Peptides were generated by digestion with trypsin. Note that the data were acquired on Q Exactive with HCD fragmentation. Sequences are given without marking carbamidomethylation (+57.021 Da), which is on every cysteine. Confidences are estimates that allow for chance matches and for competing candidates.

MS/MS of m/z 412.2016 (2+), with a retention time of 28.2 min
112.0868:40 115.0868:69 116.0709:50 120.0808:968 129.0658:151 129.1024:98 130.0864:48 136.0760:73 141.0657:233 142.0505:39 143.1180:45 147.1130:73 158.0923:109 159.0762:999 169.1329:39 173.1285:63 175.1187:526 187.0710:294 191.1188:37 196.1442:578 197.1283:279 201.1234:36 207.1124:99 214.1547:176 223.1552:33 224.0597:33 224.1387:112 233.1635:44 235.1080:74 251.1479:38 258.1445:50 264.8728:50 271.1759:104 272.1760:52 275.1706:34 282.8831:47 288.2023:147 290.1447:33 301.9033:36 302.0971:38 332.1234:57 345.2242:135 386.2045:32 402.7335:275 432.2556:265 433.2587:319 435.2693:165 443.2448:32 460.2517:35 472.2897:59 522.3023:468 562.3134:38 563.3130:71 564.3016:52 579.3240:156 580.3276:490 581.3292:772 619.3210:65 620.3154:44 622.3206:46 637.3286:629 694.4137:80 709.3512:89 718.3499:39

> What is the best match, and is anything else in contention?
DADSFLR
Posterior probability: 98%

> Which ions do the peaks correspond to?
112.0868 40 imm R-NH3
115.0868 69 ?
116.0709 50 ?
120.0808 968 imm F
129.0658 151 ?
129.1024 98 ?
130.0864 48 ?
136.0760 73 ?
141.0657 233 ?
142.0505 39 ?
143.1180 45 ?
147.1130 73 ?
158.0923 109 y1-NH3
159.0762 999 a2
169.1329 39 ?
173.1285 63 ?
175.1187 526 y1
187.0710 294 b2
191.1188 37 ?
196.1442 578 ?
197.1283 279 ?
201.1234 36 ?
207.1124 99 internal-SF-CO
214.1547 176 ?
223.1552 33 ?
224.0597 33 ?
224.1387 112 ?
233.1635 44 ?
235.1080 74 internal-SF
251.1479 38 ?
258.1445 50 ?
264.8728 50 ?
271.1759 104 y2-NH3
272.1760 52 ?
275.1706 34 ?
282.8831 47 ?
288.2023 147 y2
290.1447 33 ?
301.9033 36 ?
302.0971 38 b3
332.1234 57 ?
345.2242 135 ?
386.2045 32 ?
402.7335 275 ?
432.2556 265 ?
433.2587 319 ?
435.2693 165 y3
443.2448 32 ?
460.2517 35 ?
472.2897 59 ?
522.3023 468 y4
562.3134 38 ?
563.3130 71 ?
564.3016 52 ?
579.3240 156 ?
580.3276 490 ?
581.3292 772 ?
619.3210 65 y5-H2O
620.3154 44 ?
622.3206 46 ?
637.3286 629 y5
694.4137 80 ?
709.3512 89 ?
718.3499 39 ?

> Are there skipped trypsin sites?
No missed cleavages.

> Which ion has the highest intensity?
The signal at m/z 159.0762 corresponds to a2, namely the first 2 residues (DA), charge 1+, minus CO.